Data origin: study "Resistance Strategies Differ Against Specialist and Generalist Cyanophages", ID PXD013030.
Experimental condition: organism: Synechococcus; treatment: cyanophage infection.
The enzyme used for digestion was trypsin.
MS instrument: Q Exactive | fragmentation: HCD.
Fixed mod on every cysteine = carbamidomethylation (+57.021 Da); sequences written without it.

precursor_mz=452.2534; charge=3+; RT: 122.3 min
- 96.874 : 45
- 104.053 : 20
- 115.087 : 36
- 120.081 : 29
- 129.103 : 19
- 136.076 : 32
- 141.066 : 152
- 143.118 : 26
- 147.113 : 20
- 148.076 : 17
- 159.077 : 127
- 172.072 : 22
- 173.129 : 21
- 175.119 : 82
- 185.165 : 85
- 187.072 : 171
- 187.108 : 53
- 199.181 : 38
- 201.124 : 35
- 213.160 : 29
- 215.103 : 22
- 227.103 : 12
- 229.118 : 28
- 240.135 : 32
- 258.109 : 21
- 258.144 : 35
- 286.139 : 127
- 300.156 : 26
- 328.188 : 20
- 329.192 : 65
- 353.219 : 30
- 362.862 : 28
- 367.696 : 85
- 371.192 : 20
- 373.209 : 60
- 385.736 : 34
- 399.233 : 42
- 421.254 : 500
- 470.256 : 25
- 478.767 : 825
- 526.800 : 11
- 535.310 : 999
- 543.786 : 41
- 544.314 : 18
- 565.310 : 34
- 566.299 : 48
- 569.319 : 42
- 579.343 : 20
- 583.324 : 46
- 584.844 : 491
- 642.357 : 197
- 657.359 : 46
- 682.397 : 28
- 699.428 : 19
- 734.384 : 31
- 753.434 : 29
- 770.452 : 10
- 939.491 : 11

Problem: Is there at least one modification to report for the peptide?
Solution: Nope.

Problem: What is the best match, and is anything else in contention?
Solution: ADVLDAALTRPGR (99%)

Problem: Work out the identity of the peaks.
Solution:
a2: 159.077
y1: 175.119
VL-CO internal: 185.165
b2: 187.072
DV-CO internal: 187.108
LD-CO internal: 201.124
VL internal: 213.160
DV internal: 215.103
LD internal: 229.118
DAA internal: 258.109
a3: 258.144
b3: 286.139
LDA internal: 300.156
DVL internal: 328.188
y3: 329.192
LDAA internal: 371.192
y7²⁺: 385.736
y8²⁺: 421.254
y9-NH3²⁺: 470.256
y9²⁺: 478.767
y10-NH3²⁺: 526.800
y10²⁺: 535.310
y5-NH3: 569.319
y11²⁺: 584.844
y12²⁺: 642.357
y6-NH3: 682.397
y6: 699.428
y7-NH3: 753.434

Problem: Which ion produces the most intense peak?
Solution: m/z 535.310 = y10²⁺; the last 10 residues (LDAALTRPGR), charge 2+.

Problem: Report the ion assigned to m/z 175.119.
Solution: The ion observed at m/z 175.119 is y1. It represents the last residue (R), charge 1+.

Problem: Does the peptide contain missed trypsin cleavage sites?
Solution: Missed cleavages: none.

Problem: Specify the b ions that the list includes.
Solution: b2 and b3.